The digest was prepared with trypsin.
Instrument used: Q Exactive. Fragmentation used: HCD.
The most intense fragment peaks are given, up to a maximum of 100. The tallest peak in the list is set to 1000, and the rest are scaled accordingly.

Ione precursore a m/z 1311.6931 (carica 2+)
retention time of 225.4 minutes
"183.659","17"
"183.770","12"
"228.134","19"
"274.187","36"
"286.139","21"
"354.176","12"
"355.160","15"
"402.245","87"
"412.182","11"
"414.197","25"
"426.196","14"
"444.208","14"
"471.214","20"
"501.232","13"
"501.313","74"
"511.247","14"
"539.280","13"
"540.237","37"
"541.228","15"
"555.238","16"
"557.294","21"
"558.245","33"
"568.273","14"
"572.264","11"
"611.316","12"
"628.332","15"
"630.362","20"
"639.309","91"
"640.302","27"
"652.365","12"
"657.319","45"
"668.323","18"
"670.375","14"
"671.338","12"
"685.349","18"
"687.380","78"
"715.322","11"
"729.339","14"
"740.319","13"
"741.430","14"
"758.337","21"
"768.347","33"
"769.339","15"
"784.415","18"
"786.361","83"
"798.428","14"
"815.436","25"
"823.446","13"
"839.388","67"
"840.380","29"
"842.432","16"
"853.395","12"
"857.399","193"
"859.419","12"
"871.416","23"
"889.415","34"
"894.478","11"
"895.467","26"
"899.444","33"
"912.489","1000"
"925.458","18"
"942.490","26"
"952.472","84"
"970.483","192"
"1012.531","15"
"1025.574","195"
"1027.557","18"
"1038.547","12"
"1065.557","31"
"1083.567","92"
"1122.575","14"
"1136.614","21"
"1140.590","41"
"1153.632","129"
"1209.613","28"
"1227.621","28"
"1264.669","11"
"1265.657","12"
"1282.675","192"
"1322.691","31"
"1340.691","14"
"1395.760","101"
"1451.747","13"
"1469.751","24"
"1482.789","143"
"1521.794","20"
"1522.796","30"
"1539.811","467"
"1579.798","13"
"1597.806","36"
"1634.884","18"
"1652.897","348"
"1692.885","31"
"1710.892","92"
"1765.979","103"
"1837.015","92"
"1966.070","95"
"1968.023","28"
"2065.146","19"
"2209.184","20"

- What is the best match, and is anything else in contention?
  ADVQGSVEAILGSLEQLPQGEVQVR
Estimated confidence: 99%

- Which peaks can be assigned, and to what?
  274.19 y2, 402.25 y3, 501.31 y4, 630.36 y5, 687.38 y6, 815.44 y7, 912.49 y8, 1025.57 y9, 1153.63 y10, 1282.68 y11, 1395.76 y12, 1482.79 y13, 1539.81 y14, 1652.90 y15, 1765.98 y16, 1837.02 y17, 1966.07 y18, 2209.18 y21, 286.14 b3, 414.20 b4, 471.21 b5, 657.32 b7, 786.36 b8, 857.40 b9, 970.48 b10, 1083.57 b11, 1140.59 b12, 1227.62 b13, 1469.75 b15, 1597.81 b16, 1710.89 b17, 894.48 y8-H2O, 895.47 y8-NH3, 1136.61 y10-NH3, 1264.67 y11-H2O, 1265.66 y11-NH3, 1521.79 y14-H2O, 1522.80 y14-NH3, 1634.88 y15-H2O, 540.24 b6-H2O, 541.23 b6-NH3, 639.31 b7-H2O, 768.35 b8-H2O, 769.34 b8-NH3, 839.39 b9-H2O, 840.38 b9-NH3, 952.47 b10-H2O, 1065.56 b11-H2O, 1122.58 b12-H2O, 1209.61 b13-H2O, 1322.69 b14-H2O, 1451.75 b15-H2O, 1579.80 b16-H2O, 1692.89 b17-H2O, 942.49 a10, 228.13 int VQ, 412.18 int PQGE, 511.25 int PQGEV, 640.30 b7-H2O iso1

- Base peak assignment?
  The peak at m/z 912.489 is assigned to y8, which represents the last 8 residues (PQGEVQVR), charge 1+.

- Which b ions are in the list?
  b3, b4, b5, b7, b8, b9, b10, b11, b12, b13, b15, b16 and b17.

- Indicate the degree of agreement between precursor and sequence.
  Calculation gives m/z 1311.6903, hence an error of +2.1 ppm.